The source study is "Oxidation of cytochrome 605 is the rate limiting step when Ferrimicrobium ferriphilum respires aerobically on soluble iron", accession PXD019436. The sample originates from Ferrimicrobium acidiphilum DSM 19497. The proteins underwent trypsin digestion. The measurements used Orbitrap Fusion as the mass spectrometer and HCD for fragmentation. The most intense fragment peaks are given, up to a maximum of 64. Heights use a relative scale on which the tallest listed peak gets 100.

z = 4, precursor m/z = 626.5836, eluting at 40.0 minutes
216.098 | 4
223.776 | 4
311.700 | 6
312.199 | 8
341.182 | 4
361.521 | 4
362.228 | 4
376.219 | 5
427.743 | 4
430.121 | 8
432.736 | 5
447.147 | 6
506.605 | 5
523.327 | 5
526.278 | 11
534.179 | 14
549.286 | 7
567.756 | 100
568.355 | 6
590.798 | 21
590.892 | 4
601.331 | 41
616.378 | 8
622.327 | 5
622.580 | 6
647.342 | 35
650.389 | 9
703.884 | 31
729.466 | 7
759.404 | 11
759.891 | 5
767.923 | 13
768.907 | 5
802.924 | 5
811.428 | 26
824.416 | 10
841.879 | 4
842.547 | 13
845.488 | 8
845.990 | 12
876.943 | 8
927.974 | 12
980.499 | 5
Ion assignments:
- 824.42: y7
- 980.50: y9 +GV
- 526.28: y10 2+ +A
- 590.80: y11 2+ +E
- 647.34: y12 2+ +L
- 703.88: y13 2+ +L
- 767.92: y14 2+ +Q
- 811.43: y15 2+ +S
- 876.94: y16 2+ +M
- 341.18: b3 +PDK
- 650.39: b6 +PLV
- 376.22: b7 2+ +T
- 549.29: b10 2+ +MSQ
- 759.40: y14-NH3 2+
- 802.92: y15-NH3 2+
- 432.74: b8-H2O 2+
- 622.33: p-NH3 4+
- 216.10: int SQ
- 622.58: p-NH3 4+ iso1
Shortlist: {"PDKPLVTMSQLLEAGVHFGHQAK": 0.99}
Mods: none
Formula: C112H179N31O32S
Precursor mass error: -0.0 ppm
Matched intensity: 43%
Cleavages seen: 11 of 22
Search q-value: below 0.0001
Organism: Ferrimicrobium acidiphilum
Residues the ladder does not order: P1-K3, P4-V6, G15-V16, H17-K23